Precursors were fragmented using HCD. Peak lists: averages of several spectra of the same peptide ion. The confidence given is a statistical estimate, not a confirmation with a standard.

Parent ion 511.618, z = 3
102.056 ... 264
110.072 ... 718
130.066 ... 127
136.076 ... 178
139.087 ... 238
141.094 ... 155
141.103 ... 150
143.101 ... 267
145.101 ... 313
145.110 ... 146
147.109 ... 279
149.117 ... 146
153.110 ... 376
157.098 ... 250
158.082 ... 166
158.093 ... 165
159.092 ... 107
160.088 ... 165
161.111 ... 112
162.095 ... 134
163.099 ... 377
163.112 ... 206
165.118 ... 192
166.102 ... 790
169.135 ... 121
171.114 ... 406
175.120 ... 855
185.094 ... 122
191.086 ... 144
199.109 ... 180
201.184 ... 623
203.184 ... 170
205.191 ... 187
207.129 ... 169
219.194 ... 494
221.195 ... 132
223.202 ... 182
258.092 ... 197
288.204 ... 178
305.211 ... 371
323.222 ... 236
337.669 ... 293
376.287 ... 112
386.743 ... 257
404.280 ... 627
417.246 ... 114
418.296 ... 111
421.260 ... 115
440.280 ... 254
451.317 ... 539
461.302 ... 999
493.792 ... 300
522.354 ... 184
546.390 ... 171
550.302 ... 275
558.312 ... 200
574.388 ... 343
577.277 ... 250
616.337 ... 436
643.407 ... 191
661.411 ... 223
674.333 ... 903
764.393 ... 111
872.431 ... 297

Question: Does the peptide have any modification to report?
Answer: Yes, the peptide carries an iTRAQ 8-plex tag on the N-terminus and carbamidomethylation on C8.

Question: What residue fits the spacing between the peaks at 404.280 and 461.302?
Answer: The gap equals 57.022 and corresponds to glycine (G), which has a residue mass of 57.021.

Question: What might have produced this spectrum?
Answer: [iTRAQ8plex]-VGLSPTPC[Carbamidomethyl]LER, very high, 99%

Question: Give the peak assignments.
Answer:
102.056  immonium E
158.093  y1-NH3
175.120  y1
305.211  cleaved tag
337.669  y5 2+
376.287  a1
404.280  b1
417.246  y3
461.302  b2
546.390  a3
574.388  b3
577.277  y4
643.407  b4-H2O
661.411  b4
674.333  y5
872.431  y7